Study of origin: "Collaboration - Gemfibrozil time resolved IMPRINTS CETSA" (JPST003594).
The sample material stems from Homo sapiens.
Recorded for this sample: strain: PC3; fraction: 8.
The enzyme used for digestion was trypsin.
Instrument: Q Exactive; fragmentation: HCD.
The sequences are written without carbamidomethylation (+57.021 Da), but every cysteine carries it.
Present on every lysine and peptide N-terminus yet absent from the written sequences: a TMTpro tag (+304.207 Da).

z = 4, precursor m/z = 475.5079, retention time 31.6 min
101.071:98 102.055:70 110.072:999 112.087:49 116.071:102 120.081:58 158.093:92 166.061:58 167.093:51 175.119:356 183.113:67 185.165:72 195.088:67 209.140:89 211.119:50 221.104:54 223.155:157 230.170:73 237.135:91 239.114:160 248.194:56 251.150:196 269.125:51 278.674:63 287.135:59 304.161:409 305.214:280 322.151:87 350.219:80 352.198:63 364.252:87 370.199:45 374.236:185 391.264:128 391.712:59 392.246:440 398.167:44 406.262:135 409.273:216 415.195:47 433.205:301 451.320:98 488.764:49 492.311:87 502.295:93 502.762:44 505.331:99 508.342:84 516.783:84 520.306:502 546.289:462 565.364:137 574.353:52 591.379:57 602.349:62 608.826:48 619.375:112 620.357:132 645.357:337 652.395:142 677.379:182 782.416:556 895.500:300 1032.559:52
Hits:
#1 SQVM(ox)THLHVIEER, probability 99%
Intensity explained: 73%
Bonds covered: 11 of 12
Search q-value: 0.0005
Source protein: Amyloid beta precursor like protein 2 (APLP2, Q06481)
Protein positions: 527-539
Precursor neutral mass: 1898.002 Da
Residues the ladder does not order: M4-T5
Peak identities: 101.071 (imm Q), 102.055 (imm E), 110.072 (imm H), 112.087 (imm R-NH3), 158.093 (y1-NH3), 175.119 (y1), 209.140 (int(HV-CO)), 211.119 (int(TH-CO)), 221.104 (int(TH-H2O)), 223.155 (int(HL-CO)), 237.135 (int(HV)), 239.114 (int(TH)), 251.150 (int(HL)), 287.135 (y2-NH3), 304.161 (y2), 305.214 (intact tag), 350.219 (int(LHV)), 352.198 (int(THL)), 364.252 (a1), 391.712 (y6++), 392.246 (b1), 415.195 (y3-H2O), 433.205 (y3), 492.311 (a2), 502.295 (b2-H2O), 502.762 (b6++), 516.783 (y8++), 520.306 (b2), 546.289 (y4), 591.379 (a3), 602.349 (b3-NH3), 619.375 (b3), 645.357 (y5), 782.416 (y6), 895.500 (y7), 1032.559 (y8)